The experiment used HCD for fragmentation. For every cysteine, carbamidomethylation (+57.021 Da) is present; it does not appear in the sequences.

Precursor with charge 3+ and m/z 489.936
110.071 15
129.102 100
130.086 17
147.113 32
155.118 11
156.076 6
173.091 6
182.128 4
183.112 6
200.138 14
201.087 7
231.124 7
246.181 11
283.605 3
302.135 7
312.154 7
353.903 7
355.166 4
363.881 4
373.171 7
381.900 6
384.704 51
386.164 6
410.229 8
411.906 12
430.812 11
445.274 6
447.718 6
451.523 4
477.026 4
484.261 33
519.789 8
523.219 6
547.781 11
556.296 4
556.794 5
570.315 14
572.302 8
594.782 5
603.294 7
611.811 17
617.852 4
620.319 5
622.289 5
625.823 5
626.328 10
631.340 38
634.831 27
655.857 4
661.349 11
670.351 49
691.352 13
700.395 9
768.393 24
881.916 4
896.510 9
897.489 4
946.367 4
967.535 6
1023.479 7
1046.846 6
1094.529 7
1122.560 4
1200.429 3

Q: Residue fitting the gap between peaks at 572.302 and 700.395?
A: Between the peaks lies a gap of 128.093, matching lysine (K), for which the residue mass is 128.095.

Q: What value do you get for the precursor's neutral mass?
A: 1466.786 Da. Working: subtract the proton mass 1.00728 from the m/z, then multiply by 3.

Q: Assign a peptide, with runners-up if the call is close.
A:
- KAETAAKHGEAQVK, probability 99%

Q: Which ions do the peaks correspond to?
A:
m/z 110.071: H immonium
m/z 129.102: y1-H2O
m/z 130.086: y1-NH3
m/z 147.113: y1
m/z 173.091: TA internal
m/z 182.128: b2-H2O
m/z 183.112: b2-NH3
m/z 200.138: b2
m/z 201.087: AE internal
m/z 246.181: y2
m/z 302.135: AET internal
m/z 312.154: b3-NH3
m/z 373.171: AETA internal
m/z 384.704: y7(2+)
m/z 386.164: GEAQ internal
m/z 410.229: b8-H2O(2+)
m/z 445.274: y4
m/z 484.261: y9(2+)
m/z 519.789: y10(2+)
m/z 547.781: b11(2+)
m/z 570.315: y11(2+)
m/z 572.302: b6
m/z 603.294: b12-NH3(2+)
m/z 611.811: b12(2+)
m/z 625.823: y12-H2O(2+)
m/z 626.328: y12-NH3(2+)
m/z 631.340: y6
m/z 634.831: y12(2+)
m/z 661.349: b13(2+)
m/z 670.351: y13(2+)
m/z 700.395: b7
m/z 768.393: y7
m/z 967.535: y9

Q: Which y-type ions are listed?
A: y1, y2, y4, y6, y7, y9, y10, y11, y12 and y13.

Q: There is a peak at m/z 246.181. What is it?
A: The peak at m/z 246.181 belongs to y2, i.e. the last 2 residues (VK), charge 1+.

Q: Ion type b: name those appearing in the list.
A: b2, b6, b7, b11, b12 and b13.